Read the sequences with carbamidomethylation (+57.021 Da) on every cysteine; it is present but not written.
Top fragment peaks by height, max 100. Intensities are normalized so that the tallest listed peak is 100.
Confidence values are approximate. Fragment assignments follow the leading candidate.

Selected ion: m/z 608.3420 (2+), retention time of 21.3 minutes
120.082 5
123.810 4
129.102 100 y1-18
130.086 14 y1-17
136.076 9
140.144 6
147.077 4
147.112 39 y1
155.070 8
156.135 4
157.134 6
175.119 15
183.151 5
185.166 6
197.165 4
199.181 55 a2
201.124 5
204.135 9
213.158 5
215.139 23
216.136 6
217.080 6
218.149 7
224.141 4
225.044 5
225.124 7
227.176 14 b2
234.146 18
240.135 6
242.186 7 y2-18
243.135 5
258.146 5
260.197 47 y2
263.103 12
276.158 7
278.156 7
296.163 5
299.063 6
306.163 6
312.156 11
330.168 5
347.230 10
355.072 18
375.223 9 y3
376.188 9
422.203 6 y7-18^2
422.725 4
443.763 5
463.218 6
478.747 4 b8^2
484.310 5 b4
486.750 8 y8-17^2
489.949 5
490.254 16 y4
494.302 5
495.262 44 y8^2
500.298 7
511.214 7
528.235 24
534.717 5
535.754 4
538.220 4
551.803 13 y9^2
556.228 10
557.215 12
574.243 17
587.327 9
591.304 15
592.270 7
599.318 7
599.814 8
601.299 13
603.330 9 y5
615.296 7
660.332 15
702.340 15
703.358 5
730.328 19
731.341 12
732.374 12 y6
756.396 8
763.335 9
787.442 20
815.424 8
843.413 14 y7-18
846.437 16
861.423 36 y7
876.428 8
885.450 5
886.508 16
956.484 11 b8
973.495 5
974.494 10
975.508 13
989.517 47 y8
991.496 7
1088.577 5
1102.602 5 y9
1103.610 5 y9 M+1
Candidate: IIKEEIN[Deamidated]DIK
Estimated confidence: 98%
Modifications: deamidation on N7; Elemental formula: C54H94N12O19; Precursor error: -5.2 ppm; Intensity explained: 44%; Backbone bonds with an ion: 9 of 9; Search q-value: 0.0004; Protein: Cyclic GMP-AMP synthase (CGAS, Q8N884); Protein's organism: Homo sapiens; Order not fixed by the main ion series: none

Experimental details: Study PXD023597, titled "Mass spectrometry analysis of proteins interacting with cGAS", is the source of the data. Organism of origin: Homo sapiens. Cell lysates immunoprecipitated with S-protein agarose; eluates separated by SDS-PAGE, whole lane cut into 2-mm slices, trypsin-digested, analysed by LC-MS/MS on an Orbitrap Elite; searched with Proteome Discoverer 2.3 against human UniProt. Recorded for this sample: strain: HEK293A; material: cell lysate immunoprecipitate; extract: S-protein agarose pull-down, SDS-PAGE gel slices, trypsin digest. The protease here was trypsin. Mass spectrometer LTQ Orbitrap Elite, fragmentation HCD.